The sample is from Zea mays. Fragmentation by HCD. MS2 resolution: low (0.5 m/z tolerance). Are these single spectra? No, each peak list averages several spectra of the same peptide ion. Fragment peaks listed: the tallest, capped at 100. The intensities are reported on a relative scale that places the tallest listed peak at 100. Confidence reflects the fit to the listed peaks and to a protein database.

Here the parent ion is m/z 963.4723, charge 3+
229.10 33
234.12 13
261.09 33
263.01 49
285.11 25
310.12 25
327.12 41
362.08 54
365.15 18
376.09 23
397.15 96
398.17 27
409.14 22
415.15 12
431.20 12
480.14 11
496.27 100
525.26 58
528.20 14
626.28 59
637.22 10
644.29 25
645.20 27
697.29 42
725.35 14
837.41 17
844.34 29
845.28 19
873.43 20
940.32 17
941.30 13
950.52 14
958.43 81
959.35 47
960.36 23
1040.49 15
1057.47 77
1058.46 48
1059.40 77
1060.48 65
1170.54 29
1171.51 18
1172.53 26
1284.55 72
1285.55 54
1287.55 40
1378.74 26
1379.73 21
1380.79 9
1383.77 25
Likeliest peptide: SPVIVFDDADLDM(ox)AVNLVNFATYTNK [0.99]
Molecular formula: C129H198N30O43S
Monoisotopic mass: 2887.3950 Da
Share of listed intensity explained: 76%
Ions assigned:
261.09	y2
263.01	y4^2
362.08	y3
397.15	b4
398.17	b4 iso1
480.14	y8^2
496.27	b5
525.26	y4
626.28	y5
644.29	b12^2
697.29	y6
844.34	y7
845.28	y7 iso1
873.43	b8
940.32	y8-H2O
958.43	y8
959.35	y8 iso1
1040.49	y9-NH3
1057.47	y9
1058.46	y9 iso1
1059.40	b10
1060.48	b10 iso1
1170.54	y10
1171.51	y10 iso1
1172.53	b11
1284.55	y11
1285.55	y11 iso1
1287.55	b12
1383.77	y12